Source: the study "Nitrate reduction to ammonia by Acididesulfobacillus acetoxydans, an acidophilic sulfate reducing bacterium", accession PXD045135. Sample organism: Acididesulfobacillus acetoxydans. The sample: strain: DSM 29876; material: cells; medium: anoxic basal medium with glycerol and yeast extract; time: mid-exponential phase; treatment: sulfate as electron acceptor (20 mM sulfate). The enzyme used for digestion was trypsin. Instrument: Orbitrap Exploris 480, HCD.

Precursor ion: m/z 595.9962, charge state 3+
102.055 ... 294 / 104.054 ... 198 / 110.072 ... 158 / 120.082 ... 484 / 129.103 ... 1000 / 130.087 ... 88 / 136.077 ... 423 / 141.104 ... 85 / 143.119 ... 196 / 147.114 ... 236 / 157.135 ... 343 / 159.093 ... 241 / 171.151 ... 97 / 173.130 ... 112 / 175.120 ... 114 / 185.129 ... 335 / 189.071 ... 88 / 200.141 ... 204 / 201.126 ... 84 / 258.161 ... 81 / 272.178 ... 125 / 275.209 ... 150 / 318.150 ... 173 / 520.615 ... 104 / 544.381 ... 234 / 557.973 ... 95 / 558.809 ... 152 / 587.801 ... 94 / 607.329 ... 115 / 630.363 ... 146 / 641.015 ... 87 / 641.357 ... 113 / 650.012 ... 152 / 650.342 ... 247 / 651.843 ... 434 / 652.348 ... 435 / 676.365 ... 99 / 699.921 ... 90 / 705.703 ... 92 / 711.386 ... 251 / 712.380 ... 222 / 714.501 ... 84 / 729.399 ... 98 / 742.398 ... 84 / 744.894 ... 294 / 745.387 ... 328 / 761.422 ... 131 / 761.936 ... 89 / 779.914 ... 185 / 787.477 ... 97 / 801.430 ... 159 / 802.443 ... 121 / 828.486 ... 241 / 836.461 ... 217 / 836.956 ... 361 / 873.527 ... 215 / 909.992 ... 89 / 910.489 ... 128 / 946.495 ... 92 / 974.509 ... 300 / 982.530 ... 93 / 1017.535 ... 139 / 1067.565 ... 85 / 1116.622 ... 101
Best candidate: LALWWVDDAGREVKK 0.99
Formula: C83H128N22O22 | Precursor mass error: +5.3 ppm | Protein's organism: Acididesulfobacillus acetoxydans | Neutral mass: 1784.967 Da | Order taken from the database: A9-V13
Ion assignments: 102.055 = immonium E | 129.103 = y1-H2O | 130.087 = y1-NH3 | 147.114 = y1 | 157.135 = a2 | 159.093 = immonium W | 185.129 = b2 | 275.209 = y2 | 558.809 = y10++ | 651.843 = y11++ | 652.348 = y11++ M+1 | 744.894 = y12++ | 787.477 = y7 | 801.430 = y13++ | 836.956 = y14++ | 1017.535 = y9 | 1116.622 = y10